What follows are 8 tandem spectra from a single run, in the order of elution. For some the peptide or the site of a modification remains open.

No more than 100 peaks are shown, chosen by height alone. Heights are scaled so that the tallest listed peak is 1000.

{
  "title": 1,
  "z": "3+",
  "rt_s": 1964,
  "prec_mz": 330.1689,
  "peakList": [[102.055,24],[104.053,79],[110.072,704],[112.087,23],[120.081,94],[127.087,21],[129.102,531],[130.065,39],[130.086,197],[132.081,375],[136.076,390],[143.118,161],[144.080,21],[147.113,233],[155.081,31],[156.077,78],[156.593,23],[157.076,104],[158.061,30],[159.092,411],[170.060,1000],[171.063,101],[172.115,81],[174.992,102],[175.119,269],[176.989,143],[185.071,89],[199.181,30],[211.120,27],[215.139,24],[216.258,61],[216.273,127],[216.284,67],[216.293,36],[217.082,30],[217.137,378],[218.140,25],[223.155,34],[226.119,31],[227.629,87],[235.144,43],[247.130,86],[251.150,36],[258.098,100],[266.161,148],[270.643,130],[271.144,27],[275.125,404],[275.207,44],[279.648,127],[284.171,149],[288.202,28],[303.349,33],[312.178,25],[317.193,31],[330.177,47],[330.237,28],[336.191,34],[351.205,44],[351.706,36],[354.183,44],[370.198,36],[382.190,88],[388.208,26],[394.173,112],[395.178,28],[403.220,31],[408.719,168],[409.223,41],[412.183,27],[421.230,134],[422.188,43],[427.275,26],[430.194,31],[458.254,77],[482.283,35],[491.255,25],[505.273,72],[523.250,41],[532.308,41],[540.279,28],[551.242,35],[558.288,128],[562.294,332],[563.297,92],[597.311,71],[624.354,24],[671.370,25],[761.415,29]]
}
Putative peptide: WMIHHHK (high, 90%)
Molecular formula: C46H65N15O8S
Precursor mass error: -1.3 ppm
Ion assignments:
  147.11 y1
  284.17 y2
  421.23 y3
  211.12 y3^2
  558.29 y4
  279.65 y4^2
  671.37 y5
  336.19 y5^2
  129.10 y1-H2O
  130.09 y1-NH3
  266.16 y2-H2O
  540.28 y4-H2O
  403.22 a3
  382.19 MIH internal
  388.21 IHH internal
  412.18 HHH internal
  104.05 immonium M
  110.07 immonium H
  159.09 immonium W

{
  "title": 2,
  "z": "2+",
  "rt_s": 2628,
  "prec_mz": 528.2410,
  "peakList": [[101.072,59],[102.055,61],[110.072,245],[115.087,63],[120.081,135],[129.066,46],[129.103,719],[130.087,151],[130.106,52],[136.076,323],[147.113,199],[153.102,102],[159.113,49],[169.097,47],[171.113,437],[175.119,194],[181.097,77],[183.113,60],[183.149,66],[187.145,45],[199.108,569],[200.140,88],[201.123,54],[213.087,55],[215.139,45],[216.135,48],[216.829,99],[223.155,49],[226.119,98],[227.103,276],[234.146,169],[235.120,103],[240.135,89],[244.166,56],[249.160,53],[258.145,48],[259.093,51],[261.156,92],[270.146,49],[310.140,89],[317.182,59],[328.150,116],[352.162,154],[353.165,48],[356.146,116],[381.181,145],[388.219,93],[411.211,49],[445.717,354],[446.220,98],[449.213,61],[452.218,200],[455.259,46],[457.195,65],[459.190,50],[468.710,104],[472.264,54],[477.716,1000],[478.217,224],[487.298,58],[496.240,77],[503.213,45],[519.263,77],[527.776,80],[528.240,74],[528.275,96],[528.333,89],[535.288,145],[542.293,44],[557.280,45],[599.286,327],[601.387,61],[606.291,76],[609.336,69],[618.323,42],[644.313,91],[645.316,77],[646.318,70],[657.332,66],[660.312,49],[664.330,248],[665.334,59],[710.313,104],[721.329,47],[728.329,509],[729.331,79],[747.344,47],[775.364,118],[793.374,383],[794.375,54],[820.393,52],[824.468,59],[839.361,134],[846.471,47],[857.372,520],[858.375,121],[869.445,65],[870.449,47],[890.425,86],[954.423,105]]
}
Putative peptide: TPEEYAMSK (high, 90%)
Molecular formula: C45H70N10O17S
Precursor mass error: +3.2 ppm
Ion assignments:
  147.11 y1
  234.15 y2
  599.29 y5
  728.33 y6
  857.37 y7
  954.42 y8
  477.72 y8^2
  199.11 b2
  328.15 b3
  457.20 b4
  129.10 y1-H2O
  130.09 y1-NH3
  216.14 y2-H2O
  710.31 y6-H2O
  839.36 y7-H2O
  468.71 y8-H2O^2
  181.10 b2-H2O
  310.14 b3-H2O
  171.11 a2
  528.24 p^2
  227.10 PE internal
  259.09 EE internal
  356.15 PEE internal
  102.06 immonium E
  136.08 immonium Y
  130.11 y1-H2O+i
  478.22 y8^2+i
  729.33 y6+i
  858.38 y7+i

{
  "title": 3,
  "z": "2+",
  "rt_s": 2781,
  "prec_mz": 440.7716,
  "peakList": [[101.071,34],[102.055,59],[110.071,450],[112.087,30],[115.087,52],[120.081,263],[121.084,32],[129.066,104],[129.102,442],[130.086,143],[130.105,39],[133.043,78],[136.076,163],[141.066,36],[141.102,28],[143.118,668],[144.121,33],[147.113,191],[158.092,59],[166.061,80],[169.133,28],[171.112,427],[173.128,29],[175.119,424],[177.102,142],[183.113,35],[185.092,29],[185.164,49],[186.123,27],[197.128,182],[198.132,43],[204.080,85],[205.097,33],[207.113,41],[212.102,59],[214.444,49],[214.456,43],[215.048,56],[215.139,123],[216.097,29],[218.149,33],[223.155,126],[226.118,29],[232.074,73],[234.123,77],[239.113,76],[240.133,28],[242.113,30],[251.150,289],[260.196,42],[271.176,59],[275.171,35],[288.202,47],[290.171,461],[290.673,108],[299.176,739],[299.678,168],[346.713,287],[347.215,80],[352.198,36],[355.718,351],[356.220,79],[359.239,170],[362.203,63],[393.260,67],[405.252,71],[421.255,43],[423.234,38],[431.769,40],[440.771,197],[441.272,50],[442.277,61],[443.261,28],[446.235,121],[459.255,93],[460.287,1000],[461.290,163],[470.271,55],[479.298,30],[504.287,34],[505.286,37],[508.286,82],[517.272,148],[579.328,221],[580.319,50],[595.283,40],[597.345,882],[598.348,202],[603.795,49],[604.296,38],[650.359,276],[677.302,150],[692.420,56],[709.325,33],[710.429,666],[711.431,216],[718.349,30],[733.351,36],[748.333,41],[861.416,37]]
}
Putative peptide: AVLHTALR (very high, 98%)
Molecular formula: C39H69N13O10
Precursor mass error: -0.4 ppm
Ion assignments:
  175.12 y1
  288.20 y2
  359.24 y3
  460.29 y4
  597.35 y5
  299.18 y5^2
  710.43 y6
  355.72 y6^2
  405.25 y7^2
  171.11 b2
  421.26 b4
  158.09 y1-NH3
  271.18 y2-NH3
  442.28 y4-H2O
  443.26 y4-NH3
  580.32 y5-NH3
  290.17 y5-H2O^2
  692.42 y6-H2O
  346.71 y6-H2O^2
  504.29 b5-H2O
  143.12 a2
  393.26 a4
  431.77 p-H2O^2
  440.77 p^2
  223.16 LH-CO internal
  239.11 HT internal
  251.15 LH internal
  352.20 LHT internal
  423.23 LHTA internal
  110.07 immonium H
  112.09 immonium R-NH3
  144.12 a2+i
  290.67 y5-H2O^2+i
  299.68 y5^2+i
  347.22 y6-H2O^2+i
  356.22 y6^2+i
  441.27 p^2+i
  461.29 y4+i
  598.35 y5+i
  711.43 y6+i

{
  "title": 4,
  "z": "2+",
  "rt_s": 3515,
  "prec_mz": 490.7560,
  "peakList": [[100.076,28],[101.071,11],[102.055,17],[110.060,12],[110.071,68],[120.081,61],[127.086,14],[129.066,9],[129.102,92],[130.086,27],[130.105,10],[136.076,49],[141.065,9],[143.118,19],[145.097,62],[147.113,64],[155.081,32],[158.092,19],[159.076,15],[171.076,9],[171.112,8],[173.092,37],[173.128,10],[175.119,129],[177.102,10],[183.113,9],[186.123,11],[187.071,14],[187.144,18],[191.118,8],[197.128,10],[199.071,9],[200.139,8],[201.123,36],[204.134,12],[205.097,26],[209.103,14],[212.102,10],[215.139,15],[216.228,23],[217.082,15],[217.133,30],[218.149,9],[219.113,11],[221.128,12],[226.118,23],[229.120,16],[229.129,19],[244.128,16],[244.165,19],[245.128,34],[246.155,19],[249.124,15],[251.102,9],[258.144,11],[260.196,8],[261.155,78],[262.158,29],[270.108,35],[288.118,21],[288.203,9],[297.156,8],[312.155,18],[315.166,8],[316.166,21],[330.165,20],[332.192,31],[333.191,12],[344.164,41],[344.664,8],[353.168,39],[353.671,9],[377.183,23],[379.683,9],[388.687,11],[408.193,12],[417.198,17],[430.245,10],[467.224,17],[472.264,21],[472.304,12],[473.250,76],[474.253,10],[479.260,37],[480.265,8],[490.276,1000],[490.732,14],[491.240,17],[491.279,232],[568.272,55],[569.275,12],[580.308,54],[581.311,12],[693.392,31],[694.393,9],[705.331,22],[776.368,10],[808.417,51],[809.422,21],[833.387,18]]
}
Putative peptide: ATDLTFANK (very high, 99%)
Molecular formula: C43H69N11O15
Precursor mass error: -0.0 ppm
Ion assignments:
  147.11 y1
  261.16 y2
  332.19 y3
  479.26 y4
  580.31 y5
  693.39 y6
  808.42 y7
  173.09 b2
  288.12 b3
  129.10 y1-H2O
  130.09 y1-NH3
  244.13 y2-NH3
  315.17 y3-NH3
  155.08 b2-H2O
  270.11 b3-H2O
  145.10 a2
  312.16 TDL-H2O internal
  330.17 TDL internal
  120.08 immonium F
  130.11 y1-H2O+i
  262.16 y2+i
  480.27 y4+i
  581.31 y5+i
  694.39 y6+i
  809.42 y7+i

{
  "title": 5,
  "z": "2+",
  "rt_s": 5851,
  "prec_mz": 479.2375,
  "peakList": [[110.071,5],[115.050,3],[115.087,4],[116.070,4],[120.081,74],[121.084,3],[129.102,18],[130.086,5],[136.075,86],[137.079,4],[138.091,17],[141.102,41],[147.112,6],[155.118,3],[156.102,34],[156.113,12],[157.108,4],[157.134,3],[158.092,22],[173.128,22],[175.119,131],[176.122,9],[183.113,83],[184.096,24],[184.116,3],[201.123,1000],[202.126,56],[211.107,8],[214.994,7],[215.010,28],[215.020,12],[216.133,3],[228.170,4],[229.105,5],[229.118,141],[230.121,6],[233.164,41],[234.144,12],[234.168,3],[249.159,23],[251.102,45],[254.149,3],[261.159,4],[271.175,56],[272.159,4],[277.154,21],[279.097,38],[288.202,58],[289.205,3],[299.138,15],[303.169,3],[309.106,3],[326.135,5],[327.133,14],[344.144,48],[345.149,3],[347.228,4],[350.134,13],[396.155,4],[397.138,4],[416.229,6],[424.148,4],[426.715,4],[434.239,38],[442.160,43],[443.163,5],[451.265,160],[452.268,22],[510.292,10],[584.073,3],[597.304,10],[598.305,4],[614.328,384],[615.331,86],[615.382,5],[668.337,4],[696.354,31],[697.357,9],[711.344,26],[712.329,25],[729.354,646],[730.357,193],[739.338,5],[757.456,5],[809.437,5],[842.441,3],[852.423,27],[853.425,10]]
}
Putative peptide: DLDYYLR (high, 85%)
Molecular formula: C44H64N10O14
Precursor mass error: +0.1 ppm
Ion assignments:
  175.12 y1
  288.20 y2
  451.27 y3
  614.33 y4
  729.35 y5
  842.44 y6
  229.12 b2
  344.14 b3
  157.11 y1-H2O
  158.09 y1-NH3
  271.18 y2-NH3
  434.24 y3-NH3
  597.30 y4-NH3
  711.34 y5-H2O
  712.33 y5-NH3
  211.11 b2-H2O
  326.14 b3-H2O
  201.12 a2
  249.16 YL-CO internal
  251.10 DY-CO internal
  277.15 YL internal
  279.10 DY internal
  299.14 YY-CO internal
  327.13 YY internal
  442.16 DYY internal
  136.08 immonium Y
  137.08 immonium Y+i
  176.12 y1+i
  202.13 a2+i
  230.12 b2+i
  289.21 y2+i
  345.15 b3+i
  443.16 DYY internal+i
  452.27 y3+i
  598.31 y4-NH3+i
  615.33 y4+i
  730.36 y5+i

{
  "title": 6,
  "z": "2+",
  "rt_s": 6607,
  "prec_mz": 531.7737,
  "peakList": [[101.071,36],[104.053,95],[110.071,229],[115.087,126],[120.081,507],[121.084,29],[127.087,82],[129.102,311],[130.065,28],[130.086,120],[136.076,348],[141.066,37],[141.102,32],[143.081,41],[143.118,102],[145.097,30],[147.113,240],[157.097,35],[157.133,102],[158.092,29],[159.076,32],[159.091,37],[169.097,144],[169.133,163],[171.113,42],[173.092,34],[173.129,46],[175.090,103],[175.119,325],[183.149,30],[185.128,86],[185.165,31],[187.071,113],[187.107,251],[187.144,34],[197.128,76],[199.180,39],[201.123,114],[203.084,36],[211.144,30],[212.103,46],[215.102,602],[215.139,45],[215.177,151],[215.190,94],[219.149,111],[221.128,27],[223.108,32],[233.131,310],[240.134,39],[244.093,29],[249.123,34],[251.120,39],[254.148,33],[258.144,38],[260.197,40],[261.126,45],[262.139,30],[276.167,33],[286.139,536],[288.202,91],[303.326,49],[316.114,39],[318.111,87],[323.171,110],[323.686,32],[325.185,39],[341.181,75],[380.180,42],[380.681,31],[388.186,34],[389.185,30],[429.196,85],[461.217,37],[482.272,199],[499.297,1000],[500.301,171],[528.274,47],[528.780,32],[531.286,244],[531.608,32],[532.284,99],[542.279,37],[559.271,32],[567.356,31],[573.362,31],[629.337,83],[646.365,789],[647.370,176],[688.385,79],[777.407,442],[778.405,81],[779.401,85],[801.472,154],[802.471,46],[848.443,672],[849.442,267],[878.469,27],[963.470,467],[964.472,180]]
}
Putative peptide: VDAMFPNLR (very high, 98%)
Molecular formula: C47H75N13O13S
Precursor mass error: +0.0 ppm
Ion assignments:
  175.12 y1
  288.20 y2
  499.30 y4
  646.37 y5
  323.69 y5^2
  777.41 y6
  848.44 y7
  963.47 y8
  215.10 b2
  286.14 b3
  158.09 y1-NH3
  482.27 y4-NH3
  629.34 y5-NH3
  187.11 a2
  258.14 a3
  159.08 DA-CO internal
  175.09 AM-CO internal
  187.07 DA internal
  203.08 AM internal
  212.10 PN internal
  318.11 DAM internal
  325.19 PNL internal
  104.05 immonium M
  120.08 immonium F
  121.08 immonium F+i
  500.30 y4+i
  647.37 y5+i
  778.41 y6+i
  849.44 y7+i
  964.47 y8+i

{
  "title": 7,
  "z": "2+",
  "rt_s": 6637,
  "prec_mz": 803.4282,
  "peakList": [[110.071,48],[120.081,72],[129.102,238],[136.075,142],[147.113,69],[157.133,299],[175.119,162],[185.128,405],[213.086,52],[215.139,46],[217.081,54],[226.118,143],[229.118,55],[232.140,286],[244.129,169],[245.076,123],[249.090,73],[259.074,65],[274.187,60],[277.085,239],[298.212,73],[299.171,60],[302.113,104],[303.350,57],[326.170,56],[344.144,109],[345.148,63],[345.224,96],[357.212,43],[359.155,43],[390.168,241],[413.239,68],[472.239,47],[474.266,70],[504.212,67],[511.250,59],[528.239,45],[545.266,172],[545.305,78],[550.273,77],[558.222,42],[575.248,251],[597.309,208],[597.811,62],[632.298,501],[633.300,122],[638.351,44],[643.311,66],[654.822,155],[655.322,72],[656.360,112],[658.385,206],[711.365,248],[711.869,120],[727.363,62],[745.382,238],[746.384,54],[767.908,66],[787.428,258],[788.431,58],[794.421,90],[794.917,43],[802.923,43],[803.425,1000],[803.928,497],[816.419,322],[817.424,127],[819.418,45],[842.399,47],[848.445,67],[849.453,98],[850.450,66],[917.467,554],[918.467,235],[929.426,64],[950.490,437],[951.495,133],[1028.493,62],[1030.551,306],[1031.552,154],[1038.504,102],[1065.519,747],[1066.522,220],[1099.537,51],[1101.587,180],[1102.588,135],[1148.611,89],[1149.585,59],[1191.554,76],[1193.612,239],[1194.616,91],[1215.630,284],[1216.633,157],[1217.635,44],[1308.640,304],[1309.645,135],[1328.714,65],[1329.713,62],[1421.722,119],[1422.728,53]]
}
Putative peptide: VIAEKDYELLQER (low, 50%)
Ion assignments:
  175.12 y1
  545.31 y4
  658.39 y5
  787.43 y6
  950.49 y7
  1065.52 y8
  1193.61 y9
  597.31 y9^2
  413.24 b4
  656.36 b6
  819.42 b7
  745.38 y12-NH3^2
  638.35 b6-H2O
  794.42 p-H2O^2
  803.43 p^2
  136.08 immonium Y
  597.81 y9^2+i
  788.43 y6+i
  794.92 p-H2O^2+i
  803.93 p^2+i
  951.50 y7+i
  1066.52 y8+i
  1194.62 y9+i

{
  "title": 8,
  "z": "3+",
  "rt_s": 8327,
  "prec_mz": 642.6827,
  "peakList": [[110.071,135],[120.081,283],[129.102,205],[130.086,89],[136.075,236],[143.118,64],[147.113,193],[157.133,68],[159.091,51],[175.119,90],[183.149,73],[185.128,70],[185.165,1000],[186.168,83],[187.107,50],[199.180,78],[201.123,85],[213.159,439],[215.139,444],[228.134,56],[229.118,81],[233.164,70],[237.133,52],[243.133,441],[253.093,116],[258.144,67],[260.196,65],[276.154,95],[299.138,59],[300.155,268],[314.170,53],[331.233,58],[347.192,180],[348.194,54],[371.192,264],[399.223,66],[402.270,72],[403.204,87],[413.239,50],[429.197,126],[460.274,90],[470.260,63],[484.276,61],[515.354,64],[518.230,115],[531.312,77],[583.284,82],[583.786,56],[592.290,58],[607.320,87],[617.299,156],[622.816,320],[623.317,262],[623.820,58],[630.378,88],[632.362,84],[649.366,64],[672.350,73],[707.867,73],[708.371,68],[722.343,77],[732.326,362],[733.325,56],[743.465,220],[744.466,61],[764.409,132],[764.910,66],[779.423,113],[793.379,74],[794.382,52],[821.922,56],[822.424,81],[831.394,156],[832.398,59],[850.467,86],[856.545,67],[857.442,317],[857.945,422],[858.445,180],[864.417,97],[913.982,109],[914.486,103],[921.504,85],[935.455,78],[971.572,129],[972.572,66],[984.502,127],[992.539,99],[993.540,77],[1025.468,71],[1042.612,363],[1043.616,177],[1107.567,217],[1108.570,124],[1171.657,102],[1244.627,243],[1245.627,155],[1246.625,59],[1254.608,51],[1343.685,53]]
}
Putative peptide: no peptide assigned

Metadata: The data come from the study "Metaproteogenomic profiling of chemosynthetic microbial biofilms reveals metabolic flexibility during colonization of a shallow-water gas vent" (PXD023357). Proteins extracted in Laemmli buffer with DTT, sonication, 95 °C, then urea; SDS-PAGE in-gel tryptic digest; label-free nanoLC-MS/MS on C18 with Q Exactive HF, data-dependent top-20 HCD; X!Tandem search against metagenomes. Recorded for this sample: organism: microbial mat metagenome (Epsilon- and Gammaproteobacteria); material: filamentous microbial biofilm; setting: shallow-water marine gas vent, about 3 m depth; extract: total protein, Laemmli buffer and urea, in-gel trypsin digest; method: label-free nanoLC-MS/MS, C18, Q Exactive HF, data-dependent acquisition. Digestion was done with trypsin.